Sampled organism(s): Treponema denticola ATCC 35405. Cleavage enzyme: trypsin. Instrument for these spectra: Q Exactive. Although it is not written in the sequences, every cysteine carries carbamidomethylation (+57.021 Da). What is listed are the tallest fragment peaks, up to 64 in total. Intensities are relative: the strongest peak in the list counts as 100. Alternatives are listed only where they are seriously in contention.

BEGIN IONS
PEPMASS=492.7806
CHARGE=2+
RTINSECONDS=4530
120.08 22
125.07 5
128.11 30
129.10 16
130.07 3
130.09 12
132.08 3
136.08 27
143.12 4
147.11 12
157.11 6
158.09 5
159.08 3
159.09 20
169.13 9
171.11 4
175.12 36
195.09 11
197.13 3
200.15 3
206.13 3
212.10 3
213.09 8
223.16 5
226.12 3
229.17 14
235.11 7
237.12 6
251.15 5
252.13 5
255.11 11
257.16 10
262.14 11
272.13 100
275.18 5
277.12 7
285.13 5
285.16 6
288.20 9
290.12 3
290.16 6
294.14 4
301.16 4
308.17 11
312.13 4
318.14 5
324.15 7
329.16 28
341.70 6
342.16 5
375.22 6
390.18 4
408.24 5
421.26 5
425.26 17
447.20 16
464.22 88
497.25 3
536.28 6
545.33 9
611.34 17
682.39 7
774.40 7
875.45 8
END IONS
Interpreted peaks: 147.11 [y1 +K] | 262.14 [y2 +D] | 375.22 [y3 +L] | 545.33 [y5 +GI] | 682.39 [y6 +H] | 341.70 [y6 2+] | 497.25 [b4] | 129.10 [y1-H2O] | 130.09 [y1-NH3] | 285.16 [b2-H2O] | 128.11 [a1] | 275.18 [a2] | 120.08 [immonium F]
Top hit: (+42.01)-LFHGILDK [70%]
Observed mass: 983.547 Da